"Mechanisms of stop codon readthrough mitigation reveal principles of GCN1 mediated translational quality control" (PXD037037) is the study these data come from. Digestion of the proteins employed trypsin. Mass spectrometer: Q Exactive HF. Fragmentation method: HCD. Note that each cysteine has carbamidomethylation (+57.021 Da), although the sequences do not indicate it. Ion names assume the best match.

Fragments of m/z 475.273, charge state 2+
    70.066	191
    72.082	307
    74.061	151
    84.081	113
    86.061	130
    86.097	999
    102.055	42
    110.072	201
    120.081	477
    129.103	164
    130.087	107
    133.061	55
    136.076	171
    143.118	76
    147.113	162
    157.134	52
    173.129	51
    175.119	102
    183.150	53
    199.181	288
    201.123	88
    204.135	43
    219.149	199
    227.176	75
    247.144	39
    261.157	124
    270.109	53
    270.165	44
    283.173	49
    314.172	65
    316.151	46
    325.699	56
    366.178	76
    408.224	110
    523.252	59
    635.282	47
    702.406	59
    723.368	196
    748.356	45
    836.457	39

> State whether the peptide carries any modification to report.
None to report.

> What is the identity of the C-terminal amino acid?
Lysine (K).

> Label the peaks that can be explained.
ion	m/z
y1	147.11
y2	204.14
y3	261.16
y4	408.22
y5	523.25
y7	723.37
y8	836.46
b2	227.18
y1-H2O	129.10
y1-NH3	130.09
a2	199.18
internal LS-CO	173.13
internal LS	201.12
internal SID	316.15
Imm-K-NH3	84.08
Imm-L/I	86.10
Imm-F	120.08

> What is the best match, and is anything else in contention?
  ILSIDFGGK (confidence 99%)

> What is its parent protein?
Protein KRI1 homolog (CELE_F54C9.9, Q20760, Caenorhabditis elegans), residues 595 to 603.